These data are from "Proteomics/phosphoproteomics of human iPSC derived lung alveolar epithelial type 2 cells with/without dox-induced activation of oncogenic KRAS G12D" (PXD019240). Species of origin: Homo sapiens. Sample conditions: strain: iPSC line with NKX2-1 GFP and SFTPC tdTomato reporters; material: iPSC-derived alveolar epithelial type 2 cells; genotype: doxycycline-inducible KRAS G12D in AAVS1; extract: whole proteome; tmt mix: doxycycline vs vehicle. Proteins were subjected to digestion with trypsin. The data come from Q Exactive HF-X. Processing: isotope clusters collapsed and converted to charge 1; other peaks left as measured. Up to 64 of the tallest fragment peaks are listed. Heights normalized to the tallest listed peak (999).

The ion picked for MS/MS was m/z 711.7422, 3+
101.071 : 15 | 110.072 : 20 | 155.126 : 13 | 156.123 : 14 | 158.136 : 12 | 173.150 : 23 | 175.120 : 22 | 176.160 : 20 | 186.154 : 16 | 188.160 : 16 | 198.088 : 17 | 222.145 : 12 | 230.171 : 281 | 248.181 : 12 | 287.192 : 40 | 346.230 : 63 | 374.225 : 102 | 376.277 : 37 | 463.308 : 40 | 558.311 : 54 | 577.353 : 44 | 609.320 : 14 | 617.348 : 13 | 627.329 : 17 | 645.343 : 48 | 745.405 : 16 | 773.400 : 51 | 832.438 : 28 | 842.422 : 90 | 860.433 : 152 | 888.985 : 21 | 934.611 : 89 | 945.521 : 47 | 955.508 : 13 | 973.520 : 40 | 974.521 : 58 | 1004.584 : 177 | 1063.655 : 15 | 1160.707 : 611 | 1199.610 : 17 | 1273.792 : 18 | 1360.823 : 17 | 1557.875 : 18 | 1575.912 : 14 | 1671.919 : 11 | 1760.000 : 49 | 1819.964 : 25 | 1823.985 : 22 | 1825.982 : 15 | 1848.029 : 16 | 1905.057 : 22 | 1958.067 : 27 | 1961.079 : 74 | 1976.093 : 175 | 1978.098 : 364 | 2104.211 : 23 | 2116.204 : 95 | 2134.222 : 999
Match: (tmt)-GSPSSQSIPEK(tmt)NSK(tmt)
Est. probability: 99%
PTMs: a TMT 6/10/11-plex tag on the N-terminus, a TMT 6/10/11-plex tag on K11 and a TMT 6/10/11-plex tag on K14
Chemical formula: C83[13C]12H160N21[15N]3O30
Monoisotopic mass: 2132.2046 Da
Cleavages seen: 12 of 13
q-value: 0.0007
Protein: Kinesin-like protein KIF13A (KIF13A, Q9H1H9)
Protein positions: 1678-1691
Measured neutral mass: 2132.205 Da
Residues the ladder does not order: P3-S4
Identified fragments: immonium Q 101.071, intact tag 230.171, b1 287.192, a2 346.230, b2 374.225, y1 376.277, y2 463.308, b4 558.311, y3 577.353, a5 617.348, b5-18 627.329, b5 645.343, a6 745.405, b6 773.400, a7 832.438, b7-18 842.422, b7 860.433, y4 934.611, a8 945.521, b8-18 955.508, b8 973.520, y5 1063.655, y6 1160.707, b10 1199.610, y7 1273.792, y8 1360.823, y10 1575.912, y12 1760.000